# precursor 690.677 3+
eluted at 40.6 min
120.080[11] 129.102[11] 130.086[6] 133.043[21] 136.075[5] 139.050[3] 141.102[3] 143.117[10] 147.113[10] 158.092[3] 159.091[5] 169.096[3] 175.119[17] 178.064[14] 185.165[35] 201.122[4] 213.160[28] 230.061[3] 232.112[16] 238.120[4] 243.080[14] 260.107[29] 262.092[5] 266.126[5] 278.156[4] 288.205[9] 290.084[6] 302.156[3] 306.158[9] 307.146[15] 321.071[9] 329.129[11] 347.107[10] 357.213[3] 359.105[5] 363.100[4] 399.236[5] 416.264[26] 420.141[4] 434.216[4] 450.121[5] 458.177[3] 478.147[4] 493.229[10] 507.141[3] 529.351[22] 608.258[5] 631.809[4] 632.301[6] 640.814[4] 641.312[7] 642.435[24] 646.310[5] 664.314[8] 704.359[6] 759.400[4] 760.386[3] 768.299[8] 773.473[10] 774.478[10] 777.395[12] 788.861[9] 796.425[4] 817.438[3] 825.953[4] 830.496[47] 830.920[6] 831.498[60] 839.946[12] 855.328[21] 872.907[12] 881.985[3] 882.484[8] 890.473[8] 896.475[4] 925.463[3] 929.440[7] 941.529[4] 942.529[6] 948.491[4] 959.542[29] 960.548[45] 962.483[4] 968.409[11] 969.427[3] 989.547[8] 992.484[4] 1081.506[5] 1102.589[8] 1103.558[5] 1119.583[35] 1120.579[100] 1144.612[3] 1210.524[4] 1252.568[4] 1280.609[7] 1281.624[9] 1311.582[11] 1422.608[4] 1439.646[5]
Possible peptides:
- IVIPAHQTEILSC[Carbamidomethyl]DWC[Carbamidomethyl]K	very strong
Modified residues: carbamidomethylation on C13 and carbamidomethylation on C16; Chemical formula: C91H144N24O27S2; Calculated mass: 2069.0074 Da; Bonds covered: 14 of 16; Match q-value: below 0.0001; Species: Mus musculus; Observed mass: 2069.009 Da; Order taken from the database: I1-V2, P4-A5
What each peak is:
* 129.102 = y1-18
* 130.086 = y1-17
* 133.043 = imm C(cam)
* 147.113 = y1
* 159.091 = imm W
* 185.165 = a2
* 213.160 = b2
* 307.146 = y2
* 493.229 = y3
* 608.258 = y4
* 768.299 = y5
* 788.861 = y12^2
* 855.328 = y6
* 872.907 = y14^2
* 929.440 = y15^2
* 962.483 = b16^2
* 968.409 = y7
* 989.547 = b9
* 1081.506 = y8
* 1210.524 = y9
* 1311.582 = y10
* 1422.608 = y11-17
* 1439.646 = y11
Apparently also in the isolation window: VC[Carbamidomethyl]C[Carbamidomethyl]EGMLIQLR (2+), giving y1 175.119, b2 260.107, y2 288.205, y3 416.264, b3 420.141, y4 529.351, y5 642.435, y6 773.473, y7 830.496, y8 959.542, y9 1119.583

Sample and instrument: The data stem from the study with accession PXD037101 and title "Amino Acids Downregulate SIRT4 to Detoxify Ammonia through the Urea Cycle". organism=Mus musculus. Recorded for this sample: material: liver; extract: carbamyl-lysine peptide immunoenrichment. Protease: trypsin. Peptides were fragmented with HCD and the spectra were recorded on Orbitrap Fusion Lumos.